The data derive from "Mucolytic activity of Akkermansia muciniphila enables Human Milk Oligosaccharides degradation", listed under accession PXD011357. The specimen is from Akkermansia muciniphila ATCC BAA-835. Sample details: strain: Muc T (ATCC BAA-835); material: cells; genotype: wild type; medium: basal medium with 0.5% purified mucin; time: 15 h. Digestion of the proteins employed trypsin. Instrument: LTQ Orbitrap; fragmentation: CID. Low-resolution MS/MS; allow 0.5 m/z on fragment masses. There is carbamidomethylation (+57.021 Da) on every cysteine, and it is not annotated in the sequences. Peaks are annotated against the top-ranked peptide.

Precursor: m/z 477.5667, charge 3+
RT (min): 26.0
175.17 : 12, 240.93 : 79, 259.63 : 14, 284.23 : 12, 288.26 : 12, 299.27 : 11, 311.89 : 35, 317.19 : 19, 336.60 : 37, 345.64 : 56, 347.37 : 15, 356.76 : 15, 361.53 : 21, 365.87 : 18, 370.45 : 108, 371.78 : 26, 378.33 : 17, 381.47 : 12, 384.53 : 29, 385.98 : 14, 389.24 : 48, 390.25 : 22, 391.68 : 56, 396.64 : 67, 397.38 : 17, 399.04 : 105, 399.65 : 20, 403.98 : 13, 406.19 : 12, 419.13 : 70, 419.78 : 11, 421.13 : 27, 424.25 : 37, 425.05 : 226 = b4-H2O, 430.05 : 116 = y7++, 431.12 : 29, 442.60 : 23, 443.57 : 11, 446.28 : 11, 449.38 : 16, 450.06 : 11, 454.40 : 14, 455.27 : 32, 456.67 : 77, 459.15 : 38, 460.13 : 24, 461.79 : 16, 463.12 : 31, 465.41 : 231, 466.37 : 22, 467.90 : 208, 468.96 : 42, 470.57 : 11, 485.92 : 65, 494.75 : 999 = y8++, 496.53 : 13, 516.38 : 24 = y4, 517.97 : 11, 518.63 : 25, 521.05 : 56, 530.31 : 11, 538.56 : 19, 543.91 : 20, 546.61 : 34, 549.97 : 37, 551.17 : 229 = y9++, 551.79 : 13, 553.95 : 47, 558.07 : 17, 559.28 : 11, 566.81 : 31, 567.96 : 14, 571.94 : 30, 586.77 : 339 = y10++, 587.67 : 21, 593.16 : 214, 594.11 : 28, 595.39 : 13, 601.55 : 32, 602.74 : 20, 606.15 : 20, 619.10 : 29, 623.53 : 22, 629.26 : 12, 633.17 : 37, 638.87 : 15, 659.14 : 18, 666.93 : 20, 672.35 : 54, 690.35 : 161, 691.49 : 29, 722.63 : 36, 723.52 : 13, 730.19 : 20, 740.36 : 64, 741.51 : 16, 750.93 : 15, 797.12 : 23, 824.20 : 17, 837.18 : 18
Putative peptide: EEAIEETLTMHK (confident, 99%)
Modified residues: none; Error: +1.7 ppm; Explained intensity: 37%; Bond coverage: 5 of 11; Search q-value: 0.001; Protein's organism: Akkermansia muciniphila; Neutral mass: 1429.678 Da; Residues the ladder does not order: E6-L8, T9-K12